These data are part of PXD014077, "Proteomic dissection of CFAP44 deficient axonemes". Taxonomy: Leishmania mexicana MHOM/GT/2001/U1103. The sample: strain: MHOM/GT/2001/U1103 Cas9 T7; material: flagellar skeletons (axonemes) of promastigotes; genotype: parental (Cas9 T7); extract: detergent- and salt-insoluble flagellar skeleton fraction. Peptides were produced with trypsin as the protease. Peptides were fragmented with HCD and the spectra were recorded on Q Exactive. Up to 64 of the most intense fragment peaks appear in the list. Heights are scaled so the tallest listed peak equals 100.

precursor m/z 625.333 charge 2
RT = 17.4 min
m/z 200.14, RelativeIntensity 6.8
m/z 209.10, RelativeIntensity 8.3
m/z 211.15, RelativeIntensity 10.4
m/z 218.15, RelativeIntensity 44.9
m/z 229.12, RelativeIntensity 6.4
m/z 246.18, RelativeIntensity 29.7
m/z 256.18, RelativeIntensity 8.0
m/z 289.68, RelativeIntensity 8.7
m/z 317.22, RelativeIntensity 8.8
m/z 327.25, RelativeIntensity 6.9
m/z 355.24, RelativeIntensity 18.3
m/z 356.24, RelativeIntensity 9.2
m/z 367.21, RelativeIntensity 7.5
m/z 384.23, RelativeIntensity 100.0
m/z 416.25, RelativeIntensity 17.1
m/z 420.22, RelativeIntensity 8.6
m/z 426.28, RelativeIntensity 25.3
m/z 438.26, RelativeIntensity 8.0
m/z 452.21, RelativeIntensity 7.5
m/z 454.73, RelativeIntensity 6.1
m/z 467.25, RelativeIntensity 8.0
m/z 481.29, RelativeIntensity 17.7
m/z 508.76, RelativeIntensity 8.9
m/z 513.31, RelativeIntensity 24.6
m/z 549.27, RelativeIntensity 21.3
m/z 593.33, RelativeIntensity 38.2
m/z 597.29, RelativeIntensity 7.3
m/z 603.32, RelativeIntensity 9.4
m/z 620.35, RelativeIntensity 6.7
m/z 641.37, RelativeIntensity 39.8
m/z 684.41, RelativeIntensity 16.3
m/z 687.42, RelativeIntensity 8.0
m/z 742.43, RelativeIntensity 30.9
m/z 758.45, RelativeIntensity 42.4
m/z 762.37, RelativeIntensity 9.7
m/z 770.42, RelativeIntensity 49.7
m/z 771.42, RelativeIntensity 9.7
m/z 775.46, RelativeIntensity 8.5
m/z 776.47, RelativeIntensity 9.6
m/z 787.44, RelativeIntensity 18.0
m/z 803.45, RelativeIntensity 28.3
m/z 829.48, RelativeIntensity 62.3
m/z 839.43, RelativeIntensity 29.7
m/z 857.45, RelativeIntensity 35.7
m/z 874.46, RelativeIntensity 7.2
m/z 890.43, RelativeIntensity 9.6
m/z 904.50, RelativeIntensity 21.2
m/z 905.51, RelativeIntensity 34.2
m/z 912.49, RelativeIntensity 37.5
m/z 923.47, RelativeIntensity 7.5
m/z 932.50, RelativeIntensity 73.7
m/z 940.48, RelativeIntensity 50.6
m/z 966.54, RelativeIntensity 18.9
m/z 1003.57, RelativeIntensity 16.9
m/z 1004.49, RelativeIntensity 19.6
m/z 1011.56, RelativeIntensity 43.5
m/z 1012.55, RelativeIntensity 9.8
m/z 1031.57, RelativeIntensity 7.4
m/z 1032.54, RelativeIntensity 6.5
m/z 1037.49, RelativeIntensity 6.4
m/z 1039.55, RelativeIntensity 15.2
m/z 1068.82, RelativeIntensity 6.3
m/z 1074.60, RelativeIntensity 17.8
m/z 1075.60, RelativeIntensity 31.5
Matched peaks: y2 +VK (246.18), b2 +RV (256.18), b3 +V (355.24), b4 +A (426.28), b5 +S (513.31), b6 +Q (641.37), b7 +E (770.42), b8 +S (857.45), b9 +M[+15.9949] (1004.49), y4-CH4SO (416.25), b8-H2O (839.43), b8-H2O²⁺ (420.22), b9-CH4SO (940.48), b10-CH4SO (1039.55), a3 (327.25), prec-CH4SO²⁺ (593.33)
Peptide: RVVASQESM[+15.9949]VK, very high, 99%
Molecular formula: C51H92N16O18S; Monoisotopic mass: 1248.6496 Da; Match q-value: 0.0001; Protein match: Uncharacterized protein (LMXM_32_2440, E9B483); Location: 212-222; Precursor neutral mass: 1248.651 Da; Stretches of unproven order: R1-V2, V10-K11
Probable second peptide in the scan: RVQPPPQEVAK/2 at m/z 624.86, with y2 (218.15), y3 (317.22), b3 (384.23), b4 (481.29), b7 (803.45), b8 (932.50)